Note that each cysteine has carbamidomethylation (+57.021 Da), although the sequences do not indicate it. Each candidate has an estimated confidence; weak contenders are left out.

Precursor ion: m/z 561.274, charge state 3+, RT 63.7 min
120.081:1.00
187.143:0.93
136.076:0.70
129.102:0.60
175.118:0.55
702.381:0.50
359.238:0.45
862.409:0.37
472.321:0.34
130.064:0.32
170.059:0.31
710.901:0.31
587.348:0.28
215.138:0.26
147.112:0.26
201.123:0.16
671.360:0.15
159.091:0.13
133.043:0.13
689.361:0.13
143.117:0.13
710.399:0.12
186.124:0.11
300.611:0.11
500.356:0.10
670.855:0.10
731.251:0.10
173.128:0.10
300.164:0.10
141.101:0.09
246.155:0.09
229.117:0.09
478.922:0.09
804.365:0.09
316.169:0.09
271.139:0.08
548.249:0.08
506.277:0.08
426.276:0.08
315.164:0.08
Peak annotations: 175.118 is y1 +R, 246.155 is y2 +A, 359.238 is y3 +L, 472.321 is y4 +L, 587.348 is y5 +D, 702.381 is y6 +D, 862.409 is y7 +C, 300.164 is b2 +GK[GG], 689.361 is b5 +FLE, 671.360 is b5-H2O, 201.123 is internal DL-CO, 229.117 is internal DL, 120.081 is F immonium, 133.043 is C(cam) immonium
Leading candidate: GK[GG]FLEMCDDLLAR
Estimated probability: 0.99
Modified residues: a diglycine remnant of ubiquitin on K2
Molecular formula: C71H116N20O23S2
Cleavages seen: 9 of 12
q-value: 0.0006
Protein's organism: Mus musculus
Residues whose order the peaks leave open: G1-K2, F3-E5

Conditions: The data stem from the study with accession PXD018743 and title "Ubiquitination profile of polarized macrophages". This one is from Mus musculus. The sample: material: macrophages; treatment: interleukin-4; extract: K-ε-GG ubiquitin remnant peptide enrichment. Digested with trypsin. Spectra were recorded on Q Exactive using HCD fragmentation.